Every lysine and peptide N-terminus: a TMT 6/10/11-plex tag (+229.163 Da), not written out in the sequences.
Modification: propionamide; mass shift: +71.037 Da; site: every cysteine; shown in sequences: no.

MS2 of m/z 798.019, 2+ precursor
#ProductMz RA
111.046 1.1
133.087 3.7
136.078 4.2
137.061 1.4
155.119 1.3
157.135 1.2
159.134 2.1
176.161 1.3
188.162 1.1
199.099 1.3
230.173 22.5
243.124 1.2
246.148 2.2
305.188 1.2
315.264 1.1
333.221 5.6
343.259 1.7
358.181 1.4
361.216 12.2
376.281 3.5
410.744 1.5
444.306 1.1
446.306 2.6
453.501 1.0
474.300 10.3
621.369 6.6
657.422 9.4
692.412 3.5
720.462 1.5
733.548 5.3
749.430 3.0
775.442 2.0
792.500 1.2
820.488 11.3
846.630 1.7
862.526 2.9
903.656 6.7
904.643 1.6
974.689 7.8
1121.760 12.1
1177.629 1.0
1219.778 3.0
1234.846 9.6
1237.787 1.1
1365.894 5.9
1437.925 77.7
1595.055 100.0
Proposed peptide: MIFAGIKK
Certainty: 0.99
Other candidates: -
Calculated mass: 1594.0249 Da | Matched intensity: 60% | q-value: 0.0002 | Stretches of unproven order: none
Peak assignments: 1595.055: p, 230.173: intact tag, 361.216: b1, 1121.760: y6, 474.300: b2, 1234.846: y7, 974.689: y5, 903.656: y4, 621.369: b3, 333.221: a1, 733.548: y2, 376.281: y1, 692.412: b4, 1219.778: b7, 749.430: b5, 862.526: b6, 446.306: a2, 846.630: y3

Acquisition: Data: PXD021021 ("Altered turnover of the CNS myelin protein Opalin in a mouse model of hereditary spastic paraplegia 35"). The specimen is from Mus musculus. Sample details: material: brain myelin; mixed conditions: wild type and FA2H knockout at 6, 13 and 17 months. Proteolysis: trypsin. Acquisition instrument: LTQ Orbitrap Velos. Fragments with a clear isotope pattern were recalculated as singly charged ions.